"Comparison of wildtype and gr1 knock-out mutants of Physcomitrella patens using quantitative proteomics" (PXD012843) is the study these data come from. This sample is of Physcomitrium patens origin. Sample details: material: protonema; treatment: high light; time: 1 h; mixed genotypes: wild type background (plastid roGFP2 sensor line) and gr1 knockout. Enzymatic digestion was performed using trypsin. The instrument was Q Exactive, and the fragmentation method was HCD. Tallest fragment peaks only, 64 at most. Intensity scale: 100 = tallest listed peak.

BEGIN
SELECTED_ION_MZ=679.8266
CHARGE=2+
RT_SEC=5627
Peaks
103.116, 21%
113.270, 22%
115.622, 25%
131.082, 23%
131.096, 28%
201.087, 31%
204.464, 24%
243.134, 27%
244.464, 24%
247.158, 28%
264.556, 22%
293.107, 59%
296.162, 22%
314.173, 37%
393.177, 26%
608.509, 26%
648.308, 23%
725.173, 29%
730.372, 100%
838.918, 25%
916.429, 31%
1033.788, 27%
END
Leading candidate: EALEADPSLEER
Confidence: 0.90
PTMs: none
Calculated monoisotopic mass: 1357.6361 Da
Mass error: +1.8 ppm
Protein: RNA helicase (LOC112286819, A9RTW1)
Residues: 971-982
Organism: Physcomitrium patens
Precursor neutral mass: 1357.639 Da
Residues the ladder does not order: E1-A2, A5-D6, P7-R12
Explained peaks: {"730.372": "y6", "916.429": "y8", "201.087": "b2", "314.173": "b3", "296.162": "b3-H2O"}